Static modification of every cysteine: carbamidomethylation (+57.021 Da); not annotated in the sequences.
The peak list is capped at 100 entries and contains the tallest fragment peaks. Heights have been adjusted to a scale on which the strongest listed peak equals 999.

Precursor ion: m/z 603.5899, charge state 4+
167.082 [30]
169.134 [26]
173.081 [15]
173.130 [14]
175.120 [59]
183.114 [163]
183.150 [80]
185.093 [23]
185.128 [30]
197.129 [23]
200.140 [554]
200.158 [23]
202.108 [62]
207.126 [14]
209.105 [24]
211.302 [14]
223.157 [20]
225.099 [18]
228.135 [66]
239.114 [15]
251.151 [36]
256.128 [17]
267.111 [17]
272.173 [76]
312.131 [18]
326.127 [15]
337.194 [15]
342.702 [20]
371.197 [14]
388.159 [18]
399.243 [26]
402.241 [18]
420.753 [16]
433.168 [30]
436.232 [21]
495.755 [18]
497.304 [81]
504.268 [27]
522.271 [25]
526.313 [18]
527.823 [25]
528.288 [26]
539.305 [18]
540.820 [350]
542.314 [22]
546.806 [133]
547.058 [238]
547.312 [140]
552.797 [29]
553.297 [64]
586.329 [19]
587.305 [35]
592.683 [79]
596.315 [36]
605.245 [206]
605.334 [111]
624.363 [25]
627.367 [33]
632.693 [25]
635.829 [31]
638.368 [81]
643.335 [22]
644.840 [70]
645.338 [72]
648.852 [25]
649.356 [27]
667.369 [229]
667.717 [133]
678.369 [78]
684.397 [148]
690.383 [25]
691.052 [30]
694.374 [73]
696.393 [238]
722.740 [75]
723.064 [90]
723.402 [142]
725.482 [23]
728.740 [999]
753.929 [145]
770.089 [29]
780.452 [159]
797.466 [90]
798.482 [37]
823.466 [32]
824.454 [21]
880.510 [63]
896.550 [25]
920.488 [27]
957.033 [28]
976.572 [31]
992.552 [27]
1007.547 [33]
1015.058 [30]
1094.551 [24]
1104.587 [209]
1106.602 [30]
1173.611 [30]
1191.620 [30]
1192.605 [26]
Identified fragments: 175.120 (y1 +R), 272.173 (y2 +P), 627.367 (y5 +AQR), 684.397 (y6 +G), 342.702 (y6^2), 797.466 (y7 +L), 399.243 (y7^2), 896.550 (y8 +V), 497.304 (y9^2 +P), 540.820 (y10^2 +S), 648.852 (y12^2 +TD), 753.929 (y14^2 +PI), 592.683 (y16^3 +LR), 957.033 (y17^2 +H), 638.368 (y17^3), 667.369 (y18^3 +S), 696.393 (y19^3 +S), 728.740 (y20^3 +P), 546.806 (y20^4), 228.135 (b2 +NL), 992.552 (b19^2), 539.305 (y4-17), 780.452 (y7-17), 976.572 (y9-17), 823.466 (y15-17^2), 200.140 (a2), 167.082 (internal PS-18), 169.134 (internal PV-28), 185.093 (internal PS), 197.129 (internal PV), 223.157 (internal HL-28), 225.099 (internal SH), 251.151 (internal HL), 312.131 (internal SSH), 522.271 (internal PSSHL), 678.369 (internal PSSHLR), 547.058 (y20^4 M+1), 547.312 (y20^4 M+2), 649.356 (y12^2 M+1)
Interpretation: NLPSSHLRPITDSPVLGAQRPR
Certainty: 99%
Modifications: none
Elemental formula: C104H175N35O31
Monoisotopic mass: 2410.3193 Da
Intensity explained: 62%
Bonds covered: 16 of 21
Protein: Methionine adenosyltransferase 2 subunit beta (MAT2B, Q9NZL9)
Residues: 270-291
Species: Homo sapiens
Residues whose order the peaks leave open: N1-L2, L7-R8, P9-I10, T11-D12, A18-Q19

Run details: The sample was prepared from Homo sapiens. The sample: material: cultured colon cancer cells; method: Q Exactive LC-MS/MS. Method used for fragmentation: HCD.